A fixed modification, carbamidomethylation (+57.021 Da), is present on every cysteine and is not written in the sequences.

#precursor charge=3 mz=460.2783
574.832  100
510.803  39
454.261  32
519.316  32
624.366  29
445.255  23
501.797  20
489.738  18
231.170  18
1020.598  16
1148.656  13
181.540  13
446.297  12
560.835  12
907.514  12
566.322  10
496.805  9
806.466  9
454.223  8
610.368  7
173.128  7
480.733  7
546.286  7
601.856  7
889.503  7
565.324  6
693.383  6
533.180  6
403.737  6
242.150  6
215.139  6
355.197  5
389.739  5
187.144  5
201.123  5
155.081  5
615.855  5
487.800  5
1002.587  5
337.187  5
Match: KLWHQLTLQVL
Probability correct: 0.99
Modified residues: none
Calculated monoisotopic mass: 1377.8133 Da
Precursor error: -0.1 ppm
Cleavages seen: 7 of 10
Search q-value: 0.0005
Protein: 26S proteasome non-ATPase regulatory subunit 13 (PSMD13, Q9UNM6)
Residues: 32-42
Protein's organism: Homo sapiens
Measured neutral mass: 1377.813 Da
Termini: one end was not made by the enzyme
Order taken from the database: K1-H4
Peak annotations:
  231.17 y2
  565.32 b4
  693.38 b5
  806.47 b6
  403.74 b6^2+
  907.51 b7
  454.26 b7^2+
  1020.60 b8
  510.80 b8^2+
  1148.66 b9
  574.83 b9^2+
  624.37 b10^2+
  889.50 b7-H2O
  445.26 b7-H2O^2+
  1002.59 b8-H2O
  501.80 b8-H2O^2+
  566.32 b9-NH3^2+
  615.86 b10-NH3^2+
  187.14 internal-LT-CO
  215.14 internal-LT
  242.15 internal-QL

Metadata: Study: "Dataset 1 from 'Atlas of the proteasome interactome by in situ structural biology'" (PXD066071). This sample is of Homo sapiens origin. Experimental condition: treatment: in situ SDA crosslinking with UV; fraction: SEC fraction 10. Protease: trypsin. The instrument was Orbitrap Eclipse.